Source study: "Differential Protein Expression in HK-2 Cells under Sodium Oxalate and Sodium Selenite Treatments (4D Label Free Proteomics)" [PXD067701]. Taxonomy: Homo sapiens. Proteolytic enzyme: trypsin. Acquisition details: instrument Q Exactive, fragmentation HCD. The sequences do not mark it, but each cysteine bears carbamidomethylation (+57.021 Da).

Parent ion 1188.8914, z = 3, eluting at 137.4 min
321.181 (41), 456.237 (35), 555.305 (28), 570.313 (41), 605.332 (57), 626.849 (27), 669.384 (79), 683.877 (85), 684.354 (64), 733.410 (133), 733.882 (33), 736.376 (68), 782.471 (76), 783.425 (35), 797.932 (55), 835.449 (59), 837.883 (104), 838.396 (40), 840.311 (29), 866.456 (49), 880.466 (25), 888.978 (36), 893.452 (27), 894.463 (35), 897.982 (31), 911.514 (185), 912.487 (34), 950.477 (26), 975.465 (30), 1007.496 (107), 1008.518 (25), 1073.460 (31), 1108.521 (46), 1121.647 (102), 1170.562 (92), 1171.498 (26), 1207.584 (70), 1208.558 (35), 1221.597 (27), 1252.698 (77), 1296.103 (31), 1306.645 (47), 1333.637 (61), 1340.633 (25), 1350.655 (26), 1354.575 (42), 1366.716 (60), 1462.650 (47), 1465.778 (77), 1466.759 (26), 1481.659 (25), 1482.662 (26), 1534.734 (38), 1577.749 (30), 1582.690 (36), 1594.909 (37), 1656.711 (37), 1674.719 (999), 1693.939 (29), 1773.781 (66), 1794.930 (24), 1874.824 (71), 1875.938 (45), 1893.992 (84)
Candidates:
* EEFTAFLHPEEYDYMKDIVVQETMEDIDK (possible)
Precursor neutral mass: 3563.652 Da
Matched peaks: 1306.645 y(11), 1534.734 y(13), 838.396 b(7), 975.465 b(8), 1073.460 b(17)++